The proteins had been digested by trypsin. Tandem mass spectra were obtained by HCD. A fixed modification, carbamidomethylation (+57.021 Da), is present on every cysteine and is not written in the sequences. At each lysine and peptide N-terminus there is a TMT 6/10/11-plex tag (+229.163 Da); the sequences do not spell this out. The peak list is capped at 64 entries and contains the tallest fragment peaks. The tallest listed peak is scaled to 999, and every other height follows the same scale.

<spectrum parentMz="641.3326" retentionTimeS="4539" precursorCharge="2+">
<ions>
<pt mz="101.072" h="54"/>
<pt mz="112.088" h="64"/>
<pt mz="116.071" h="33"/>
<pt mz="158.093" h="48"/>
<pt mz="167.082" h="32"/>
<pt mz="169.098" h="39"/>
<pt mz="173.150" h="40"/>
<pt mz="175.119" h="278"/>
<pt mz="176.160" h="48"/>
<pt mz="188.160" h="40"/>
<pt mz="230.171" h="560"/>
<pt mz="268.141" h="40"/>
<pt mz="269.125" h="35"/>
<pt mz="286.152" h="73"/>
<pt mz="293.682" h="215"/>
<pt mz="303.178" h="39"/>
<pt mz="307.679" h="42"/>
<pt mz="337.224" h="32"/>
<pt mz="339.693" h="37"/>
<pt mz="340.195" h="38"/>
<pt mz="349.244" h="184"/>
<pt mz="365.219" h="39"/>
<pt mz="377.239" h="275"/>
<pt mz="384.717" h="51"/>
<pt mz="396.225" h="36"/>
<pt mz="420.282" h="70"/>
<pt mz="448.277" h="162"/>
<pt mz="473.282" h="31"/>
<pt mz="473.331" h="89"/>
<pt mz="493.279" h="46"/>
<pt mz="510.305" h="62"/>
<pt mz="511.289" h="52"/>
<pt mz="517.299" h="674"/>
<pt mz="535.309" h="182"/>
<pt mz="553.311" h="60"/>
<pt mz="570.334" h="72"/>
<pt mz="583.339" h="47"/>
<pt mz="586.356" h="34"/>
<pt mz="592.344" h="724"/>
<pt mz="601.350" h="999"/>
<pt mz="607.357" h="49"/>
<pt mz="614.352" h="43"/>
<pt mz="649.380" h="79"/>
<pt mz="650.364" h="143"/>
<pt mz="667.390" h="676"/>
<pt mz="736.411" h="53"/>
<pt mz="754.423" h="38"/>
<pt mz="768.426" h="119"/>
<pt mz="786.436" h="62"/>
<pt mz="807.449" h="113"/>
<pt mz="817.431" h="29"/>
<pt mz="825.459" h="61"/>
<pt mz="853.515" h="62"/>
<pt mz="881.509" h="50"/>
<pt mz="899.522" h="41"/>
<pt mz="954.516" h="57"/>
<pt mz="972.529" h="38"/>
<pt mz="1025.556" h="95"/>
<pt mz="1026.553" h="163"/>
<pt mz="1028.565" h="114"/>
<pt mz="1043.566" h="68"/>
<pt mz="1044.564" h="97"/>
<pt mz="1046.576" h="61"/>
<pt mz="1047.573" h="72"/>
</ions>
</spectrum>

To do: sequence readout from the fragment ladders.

From precursor m/z 641.3326 and charge 2+, the neutral mass comes to 1280.651 Da.

Reading from the C-terminal end, the y series starts at water plus a proton (19.018):
y1 175.119: +156.101 = R
y2 303.178: +128.059 = Q
y4 473.282: +170.104 = a gap, perhaps A + V, or G + L/I
y5 570.334: +97.052 = P
y6 667.390: +97.056 = P
Delta mass, final y ion to intact peptide (MH+): 614.27 = a gap that this step does not resolve

From the N-terminus, the b series, with one proton (1.007) as its origin:
b1 377.239: +376.232 = F with the terminal +229.16
b2 448.277: +71.038 = A

Joining the ladders at b 448.277 and y 667.390: 167.00 = S(+79.97)

Sequence with mass gaps: FAS[Phospho]PP[170.104 Da]QR.

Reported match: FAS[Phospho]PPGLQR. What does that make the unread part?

170.104: GL, 170.106 by calculation
Its calculated mass is 1280.648 Da, and the precursor gives 1280.651.

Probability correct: 0.99
What each peak is:
101.07,Q immonium
112.09,R-NH3 immonium
158.09,y(1)-NH3
175.12,y(1)
230.17,whole tag
286.15,y(2)-NH3
303.18,y(2)
349.24,a(1)
365.22,internal-PPGL
377.24,b(1)
396.23,internal-PGLQ
420.28,a(2)
448.28,b(2)
473.28,y(4)
493.28,internal-PPGLQ
517.30,b(3)-H3PO4
553.31,y(5)-NH3
570.33,y(5)
592.34,precursor-H3PO4 2+
614.35,b(4)-H3PO4
650.36,y(6)-NH3
667.39,y(6)
736.41,y(7)-H3PO4
768.43,b(6)-H3PO4
807.45,y(8)-H3PO4
881.51,b(7)-H3PO4